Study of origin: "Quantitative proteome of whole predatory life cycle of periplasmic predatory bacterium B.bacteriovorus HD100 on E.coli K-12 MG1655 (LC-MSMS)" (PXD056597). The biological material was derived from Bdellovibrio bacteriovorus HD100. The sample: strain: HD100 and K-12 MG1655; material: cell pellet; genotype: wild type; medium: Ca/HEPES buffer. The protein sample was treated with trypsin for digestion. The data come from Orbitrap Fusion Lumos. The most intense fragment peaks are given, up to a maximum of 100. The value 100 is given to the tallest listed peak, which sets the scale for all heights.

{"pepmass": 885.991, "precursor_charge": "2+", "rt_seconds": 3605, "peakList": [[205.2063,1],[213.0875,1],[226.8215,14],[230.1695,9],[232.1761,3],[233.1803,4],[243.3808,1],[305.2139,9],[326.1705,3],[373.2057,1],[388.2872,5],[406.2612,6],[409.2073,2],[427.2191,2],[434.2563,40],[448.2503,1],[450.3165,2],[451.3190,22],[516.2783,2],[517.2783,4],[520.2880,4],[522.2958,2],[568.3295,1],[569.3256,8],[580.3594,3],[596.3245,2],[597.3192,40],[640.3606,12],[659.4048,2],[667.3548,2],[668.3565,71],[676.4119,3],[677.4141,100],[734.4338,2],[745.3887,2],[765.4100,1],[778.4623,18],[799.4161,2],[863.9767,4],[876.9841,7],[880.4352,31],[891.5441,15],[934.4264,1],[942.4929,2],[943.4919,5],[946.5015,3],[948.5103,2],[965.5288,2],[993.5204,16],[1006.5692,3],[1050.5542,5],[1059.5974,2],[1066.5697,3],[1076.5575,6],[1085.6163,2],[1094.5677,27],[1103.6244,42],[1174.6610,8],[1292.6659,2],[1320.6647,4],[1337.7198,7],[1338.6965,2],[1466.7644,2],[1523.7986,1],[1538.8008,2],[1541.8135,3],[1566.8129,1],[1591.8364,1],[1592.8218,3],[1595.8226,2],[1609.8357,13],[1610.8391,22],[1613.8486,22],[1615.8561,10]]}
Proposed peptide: (+304.21)-EYAPDLTPEK(+304.21)
Estimated confidence: 99%
Could also be: -
Elemental formula: C68[13C]14H129N13[15N]4O25 | Monoisotopic mass: 1769.9697 Da | Matched intensity: 74% | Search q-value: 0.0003 | Source protein: 3-oxoacid CoA-transferase subunit B (Bd2097, Q6MLB7) | Location: 189-198 | Residues the ladder does not order: none
Peak labels: internal PD (213.09); intact tag (305.21); internal PDL (326.17); a1+ (406.26); internal PDLT (427.22); b1+ (434.26); y1+ (451.32); a2+ (569.33); y2+ (580.36); b2+ (597.32); a3+ (640.36); y3-H2O+ (659.40); b3+ (668.36); y3+ (677.41); b4+ (765.41); y4+ (778.46); precursor-H2O++ (876.98); b5+ (880.44); y5+ (891.54); a6+ (965.53); b6+ (993.52); y6+ (1006.57); a7+ (1066.57); b7-H2O+ (1076.56); y7-H2O+ (1085.62); b7+ (1094.57); y7+ (1103.62); y8+ (1174.66); a9+ (1292.67); b9+ (1320.66); y9+ (1337.72)